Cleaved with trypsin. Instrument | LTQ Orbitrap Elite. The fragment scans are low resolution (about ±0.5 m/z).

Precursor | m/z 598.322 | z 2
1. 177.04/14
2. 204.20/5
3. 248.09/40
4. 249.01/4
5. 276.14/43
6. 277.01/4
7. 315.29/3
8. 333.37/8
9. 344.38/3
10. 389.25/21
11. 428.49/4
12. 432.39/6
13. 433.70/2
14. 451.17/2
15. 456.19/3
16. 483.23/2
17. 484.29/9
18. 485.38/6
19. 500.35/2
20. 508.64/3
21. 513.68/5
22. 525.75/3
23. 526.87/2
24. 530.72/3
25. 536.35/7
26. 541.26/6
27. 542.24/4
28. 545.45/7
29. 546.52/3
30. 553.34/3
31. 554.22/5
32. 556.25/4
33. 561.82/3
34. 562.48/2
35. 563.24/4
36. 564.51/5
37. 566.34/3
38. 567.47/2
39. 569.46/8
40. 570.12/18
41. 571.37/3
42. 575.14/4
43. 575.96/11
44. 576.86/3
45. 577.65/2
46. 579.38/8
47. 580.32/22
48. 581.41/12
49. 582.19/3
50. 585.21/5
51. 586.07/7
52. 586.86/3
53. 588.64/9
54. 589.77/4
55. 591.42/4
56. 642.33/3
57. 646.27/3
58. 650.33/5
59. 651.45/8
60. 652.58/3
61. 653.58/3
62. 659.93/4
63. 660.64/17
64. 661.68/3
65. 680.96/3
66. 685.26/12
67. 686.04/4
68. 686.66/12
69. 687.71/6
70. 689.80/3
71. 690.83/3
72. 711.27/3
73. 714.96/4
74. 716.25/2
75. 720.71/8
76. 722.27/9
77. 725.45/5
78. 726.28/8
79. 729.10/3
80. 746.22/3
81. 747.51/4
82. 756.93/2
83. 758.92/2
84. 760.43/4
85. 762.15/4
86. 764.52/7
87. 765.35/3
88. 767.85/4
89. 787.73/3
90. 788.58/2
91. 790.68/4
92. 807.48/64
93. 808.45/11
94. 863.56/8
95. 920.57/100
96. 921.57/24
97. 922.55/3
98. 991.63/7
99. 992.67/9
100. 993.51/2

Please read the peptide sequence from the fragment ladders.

Precursor (2+) at m/z 598.322: neutral mass 1194.629 Da.

y series from the C-terminal end, starting value H2O + H+ (19.018):
y2 204.20: +185.18 = possibly A + N, or G + K/Q
y3 333.37: +129.17 = E
y4 432.39: +99.02 = V
y5 545.45: +113.06 = L/I
y6 660.64: +115.19 = D
y7 807.48: +146.84 = F
y8 920.57: +113.09 = L/I
y9 991.63: +71.06 = A
Remaining mass between the last y ion and MH+: 204.01 = F with the terminal +57.02

Here is the b series, read from the N-terminus and starting from a proton (1.007):
b2 276.14: +275.13 = possibly C(+57.02) + D, or F + K/Q, or K/Q + M(+15.99)
b3 389.25: +113.11 = L/I
b4 536.35: +147.10 = F
b5 651.45: +115.10 = D
b6 764.52: +113.07 = L/I
b7 863.56: +99.04 = V
b8 992.67: +129.11 = E
How far from the last b ion to MH+ minus water? 184.96 = possibly A + N, or G + K/Q

These singly charged ions give only part of the sequence: [Carbamidomethyl]-FALFDLVE[185.18]. Any L could be I.

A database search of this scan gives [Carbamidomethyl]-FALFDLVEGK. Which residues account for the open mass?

The gap of 185.18 is GK, calculated 185.116.
The whole peptide comes to 1194.628 Da, against 1194.629 measured.

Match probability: 85%
Ion assignments:
177.04,a1
204.20,y2
248.09,a2
276.14,b2
315.29,y3-H2O
333.37,y3
389.25,b3
432.39,y4
536.35,b4
545.45,y5
546.52,y5 isotope
651.45,b5
652.58,b5 isotope
660.64,y6
661.68,y6 isotope
764.52,b6
765.35,b6 isotope
807.48,y7
808.45,y7 isotope
863.56,b7
920.57,y8
921.57,y8 isotope
991.63,y9
992.67,b8
993.51,b8 isotope